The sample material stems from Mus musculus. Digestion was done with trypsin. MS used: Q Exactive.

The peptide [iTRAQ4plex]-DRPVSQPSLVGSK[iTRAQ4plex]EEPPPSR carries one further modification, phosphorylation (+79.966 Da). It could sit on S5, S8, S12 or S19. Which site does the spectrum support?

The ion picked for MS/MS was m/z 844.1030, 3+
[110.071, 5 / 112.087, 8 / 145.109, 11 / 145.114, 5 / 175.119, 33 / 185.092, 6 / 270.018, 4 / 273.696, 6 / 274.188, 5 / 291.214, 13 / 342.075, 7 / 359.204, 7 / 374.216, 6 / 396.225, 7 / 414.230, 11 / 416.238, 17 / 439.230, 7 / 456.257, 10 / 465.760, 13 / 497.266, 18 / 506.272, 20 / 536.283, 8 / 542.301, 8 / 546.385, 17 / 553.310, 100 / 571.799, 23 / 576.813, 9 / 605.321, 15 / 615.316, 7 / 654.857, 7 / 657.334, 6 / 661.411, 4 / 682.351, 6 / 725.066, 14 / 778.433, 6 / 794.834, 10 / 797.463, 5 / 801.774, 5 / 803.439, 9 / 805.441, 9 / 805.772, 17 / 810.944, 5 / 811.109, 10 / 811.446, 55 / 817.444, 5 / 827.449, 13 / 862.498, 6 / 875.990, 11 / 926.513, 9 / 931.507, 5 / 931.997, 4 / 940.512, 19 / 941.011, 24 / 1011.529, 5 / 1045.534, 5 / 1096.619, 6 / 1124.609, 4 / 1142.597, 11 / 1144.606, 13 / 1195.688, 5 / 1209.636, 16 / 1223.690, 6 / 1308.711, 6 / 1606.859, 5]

S12 fits b8++ at 506.272, b8 at 1011.529 and b10 at 1223.690; the alternative, S8, fails to. The ion evidence from b6++ at 414.230, b8++ at 506.272 and b6 at 827.449 matches a modified S12 and not a modification on S5. S12 fits y4 at 456.257, y8++ at 542.301 and y5 at 553.310; the alternative, S19, fails to. The site is S12, and the peptide is written [iTRAQ4plex]-DRPVSQPSLVGS[Phospho]K[iTRAQ4plex]EEPPPSR.

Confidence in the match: confident, 99%
Fragment assignments:
112.087 → R-NH3 immonium
145.109 → intact tag
175.119 → y1
185.092 → int. PS
359.204 → y3
414.230 → b6++
416.238 → b2
439.230 → y4-NH3
456.257 → y4
497.266 → b8-H2O++
506.272 → b8++
536.283 → y5-NH3
542.301 → y8++
553.310 → y5
576.813 → y9-H3PO4++
605.321 → y10-H3PO4++
654.857 → y11-H3PO4++
682.351 → y6
803.439 → y14-H3PO4++
811.446 → precursor-H3PO4+++
827.449 → b6
875.990 → b14-H3PO4++
940.512 → b15-H3PO4++
941.011 → b15-H3PO4++ M+1
1011.529 → b8
1096.619 → a9
1124.609 → b9
1195.688 → a10
1209.636 → y10-H3PO4
1223.690 → b10
1308.711 → y11-H3PO4